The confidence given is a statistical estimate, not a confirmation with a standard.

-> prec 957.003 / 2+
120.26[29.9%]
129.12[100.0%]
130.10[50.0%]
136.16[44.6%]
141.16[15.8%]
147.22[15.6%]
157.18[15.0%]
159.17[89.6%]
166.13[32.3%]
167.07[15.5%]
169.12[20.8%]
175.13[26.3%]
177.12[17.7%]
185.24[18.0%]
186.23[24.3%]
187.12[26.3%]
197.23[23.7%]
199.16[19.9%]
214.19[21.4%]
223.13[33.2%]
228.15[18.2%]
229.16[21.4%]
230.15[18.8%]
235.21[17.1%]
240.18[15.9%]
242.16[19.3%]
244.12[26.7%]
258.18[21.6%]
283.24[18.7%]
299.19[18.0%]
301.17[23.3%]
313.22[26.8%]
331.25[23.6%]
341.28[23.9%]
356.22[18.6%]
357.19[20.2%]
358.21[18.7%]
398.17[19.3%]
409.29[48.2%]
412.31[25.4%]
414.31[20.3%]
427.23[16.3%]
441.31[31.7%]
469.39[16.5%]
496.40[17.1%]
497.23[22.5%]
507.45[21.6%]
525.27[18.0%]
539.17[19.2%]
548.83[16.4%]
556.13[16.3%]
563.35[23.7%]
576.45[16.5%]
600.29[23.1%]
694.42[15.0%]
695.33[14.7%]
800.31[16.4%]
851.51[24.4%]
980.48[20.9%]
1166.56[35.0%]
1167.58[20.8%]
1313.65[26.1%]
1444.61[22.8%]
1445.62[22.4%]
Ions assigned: 175.13 [y1]; 409.29 [y3]; 851.51 [y7]; 980.48 [y8]; 1166.56 [y9]; 1313.65 [y10]; 1444.61 [y11]; 242.16 [b2]; 299.19 [b3]; 356.22 [b4]; 469.39 [b5]; 600.29 [b6]; 157.18 [y1-H2O]; 214.19 [a2]; 441.31 [a5]; 120.26 [imm F]; 159.17 [imm W]; 1167.58 [y9 isotope]; 1445.62 [y11 isotope]
Peptide: KLGGIMFWELTLDSFR
Est. probability: 0.99
Also possible: -
Modifications: none
Formula: C90H137N21O23S
Monoisotopic mass: 1911.9917 Da
Cleavages seen: 10 of 15
Measured neutral mass: 1911.991 Da
Order not shown by the fragments: K1-L2, L10-D13, S14-F15

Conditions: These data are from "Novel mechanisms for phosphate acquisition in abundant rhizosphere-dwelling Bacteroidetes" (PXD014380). Sample: Flavobacterium sp. 316. Peptides were produced with trypsin as the protease. What were the spectra measured on? Orbitrap Fusion ETD. Fragment tolerance: 0.5 m/z.